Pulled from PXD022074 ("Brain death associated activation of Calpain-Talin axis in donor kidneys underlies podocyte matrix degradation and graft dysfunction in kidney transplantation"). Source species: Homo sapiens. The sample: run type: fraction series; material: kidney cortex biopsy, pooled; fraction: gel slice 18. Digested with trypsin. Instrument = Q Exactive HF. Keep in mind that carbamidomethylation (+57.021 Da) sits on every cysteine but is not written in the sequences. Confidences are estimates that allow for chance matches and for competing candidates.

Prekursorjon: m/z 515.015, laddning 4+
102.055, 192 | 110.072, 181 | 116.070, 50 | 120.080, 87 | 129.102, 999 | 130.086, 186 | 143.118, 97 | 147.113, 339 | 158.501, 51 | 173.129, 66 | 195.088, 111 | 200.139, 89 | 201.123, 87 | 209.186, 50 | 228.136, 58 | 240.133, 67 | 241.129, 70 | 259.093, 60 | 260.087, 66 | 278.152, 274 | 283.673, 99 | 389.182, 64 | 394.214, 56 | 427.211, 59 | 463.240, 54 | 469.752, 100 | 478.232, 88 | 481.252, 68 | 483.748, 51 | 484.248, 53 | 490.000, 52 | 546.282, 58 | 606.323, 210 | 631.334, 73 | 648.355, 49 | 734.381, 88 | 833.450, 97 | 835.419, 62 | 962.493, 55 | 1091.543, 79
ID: AKGHSLSDGLEEVQKAEMK
Confidence: 99%
PTMs: none
Molecular formula: C86H145N25O31S
Calculated mass: 2056.0259 Da
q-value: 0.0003
Species: Homo sapiens
Observed mass: 2056.031 Da
Order not fixed by the main ion series: A1-K2, G3-H4, L6-D8, A16-E17
Peaks accounted for:
129.102	y1-H2O
147.113	y1
278.152	y2
606.323	y5
102.055	imm. E
130.086	y1-NH3
110.072	imm. H
195.088	int. GH
833.450	y7
200.139	b2
478.232	y4
734.381	y6
201.123	int. SL
120.080	b3-H2O(2+)
1091.543	y9
631.334	y11(2+)
241.129	b5(2+)
481.252	b5
240.133	b3-NH3
173.129	int. SL-CO
260.087	int. SDG
389.182	y3-H2O
835.419	b9-H2O
259.093	int. EE
427.211	b9(2+)
546.282	y9(2+)
228.136	int. VQ
394.214	b4
962.493	y8
463.240	b5-H2O
484.248	b10(2+) 13C
483.748	b10(2+)